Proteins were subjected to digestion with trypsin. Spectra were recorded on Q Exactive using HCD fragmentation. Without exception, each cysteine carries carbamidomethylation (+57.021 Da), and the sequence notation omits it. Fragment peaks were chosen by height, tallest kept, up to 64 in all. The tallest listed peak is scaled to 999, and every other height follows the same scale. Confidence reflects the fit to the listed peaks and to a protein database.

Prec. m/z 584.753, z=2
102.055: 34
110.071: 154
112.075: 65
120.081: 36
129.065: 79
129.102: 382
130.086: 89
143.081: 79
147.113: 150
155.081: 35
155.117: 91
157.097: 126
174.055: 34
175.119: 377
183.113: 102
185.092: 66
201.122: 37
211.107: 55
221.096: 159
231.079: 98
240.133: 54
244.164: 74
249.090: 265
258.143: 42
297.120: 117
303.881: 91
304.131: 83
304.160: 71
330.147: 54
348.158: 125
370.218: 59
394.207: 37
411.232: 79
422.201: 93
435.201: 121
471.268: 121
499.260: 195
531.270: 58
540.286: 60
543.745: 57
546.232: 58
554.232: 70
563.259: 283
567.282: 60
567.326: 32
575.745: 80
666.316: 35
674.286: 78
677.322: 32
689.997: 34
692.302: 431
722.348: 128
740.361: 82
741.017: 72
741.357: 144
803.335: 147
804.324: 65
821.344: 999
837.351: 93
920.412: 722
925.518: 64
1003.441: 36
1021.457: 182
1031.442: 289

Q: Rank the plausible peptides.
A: M[+15.9949]TVEEQMER [99%]

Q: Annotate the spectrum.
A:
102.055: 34 [imm(E)]
110.071: 154 [?]
112.075: 65 [?]
120.081: 36 [?]
129.065: 79 [?]
129.102: 382 [?]
130.086: 89 [?]
143.081: 79 [?]
147.113: 150 [?]
155.081: 35 [?]
155.117: 91 [?]
157.097: 126 [?]
174.055: 34 [?]
175.119: 377 [y1]
183.113: 102 [int(TV-H2O)]
185.092: 66 [b2-CH4SO]
201.122: 37 [int(TV)]
211.107: 55 [?]
221.096: 159 [a2]
231.079: 98 [b2-H2O]
240.133: 54 [?]
244.164: 74 [?]
249.090: 265 [b2]
258.143: 42 [?]
297.120: 117 [?]
303.881: 91 [?]
304.131: 83 [?]
304.160: 71 [y2]
330.147: 54 [b3-H2O]
348.158: 125 [b3]
370.218: 59 [?]
394.207: 37 [?]
411.232: 79 [?]
422.201: 93 [?]
435.201: 121 [y3]
471.268: 121 [?]
499.260: 195 [?]
531.270: 58 [?]
540.286: 60 [?]
543.745: 57 [?]
546.232: 58 [y4-NH3]
554.232: 70 [?]
563.259: 283 [y4]
567.282: 60 [?]
567.326: 32 [?]
575.745: 80 [prec-H2O++]
666.316: 35 [?]
674.286: 78 [y5-H2O]
677.322: 32 [?]
689.997: 34 [?]
692.302: 431 [y5]
722.348: 128 [?]
740.361: 82 [?]
741.017: 72 [?]
741.357: 144 [?]
803.335: 147 [y6-H2O]
804.324: 65 [y6-NH3]
821.344: 999 [y6]
837.351: 93 [?]
920.412: 722 [y7]
925.518: 64 [?]
1003.441: 36 [y8-H2O]
1021.457: 182 [y8]
1031.442: 289 [?]

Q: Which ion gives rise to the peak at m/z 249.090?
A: The ion at m/z 249.090 is b2, corresponding to the first 2 residues (MT), charge 1+.

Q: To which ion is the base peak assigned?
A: The peak at m/z 821.344 comes from y6, that is, the last 6 residues (EEQMER), charge 1+.